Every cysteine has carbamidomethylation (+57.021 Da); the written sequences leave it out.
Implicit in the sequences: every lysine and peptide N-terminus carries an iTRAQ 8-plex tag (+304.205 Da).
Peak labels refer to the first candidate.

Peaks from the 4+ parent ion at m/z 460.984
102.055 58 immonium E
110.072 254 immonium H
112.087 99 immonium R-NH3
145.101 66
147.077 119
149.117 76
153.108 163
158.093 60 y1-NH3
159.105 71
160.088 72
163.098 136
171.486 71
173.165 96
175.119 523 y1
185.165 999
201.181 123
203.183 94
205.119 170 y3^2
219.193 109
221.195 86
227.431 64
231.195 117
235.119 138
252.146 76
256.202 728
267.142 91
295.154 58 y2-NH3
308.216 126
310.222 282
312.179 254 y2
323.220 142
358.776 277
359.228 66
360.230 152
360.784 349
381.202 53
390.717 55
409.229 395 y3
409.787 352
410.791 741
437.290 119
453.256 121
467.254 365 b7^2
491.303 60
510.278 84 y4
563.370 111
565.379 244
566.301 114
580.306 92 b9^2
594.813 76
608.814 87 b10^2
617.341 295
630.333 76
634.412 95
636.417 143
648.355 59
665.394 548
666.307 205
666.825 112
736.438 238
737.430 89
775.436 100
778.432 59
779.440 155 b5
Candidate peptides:
- SSGSRPGPEGDTPHR, probability 0.99
Elemental formula: C68[13C]7H121N26[15N]O27
Explained intensity: 23%
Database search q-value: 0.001
Observed mass: 1839.907 Da

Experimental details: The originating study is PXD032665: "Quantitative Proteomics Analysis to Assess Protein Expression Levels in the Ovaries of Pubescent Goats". Material from Capra hircus was analysed. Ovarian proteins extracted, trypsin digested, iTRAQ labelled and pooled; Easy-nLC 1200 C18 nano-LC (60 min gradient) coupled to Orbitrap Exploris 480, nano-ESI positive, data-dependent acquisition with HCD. Sample conditions: strain: Anhui white goat; material: ovary; itraq mix: prepubertal and pubertal ovaries. enzyme=trypsin.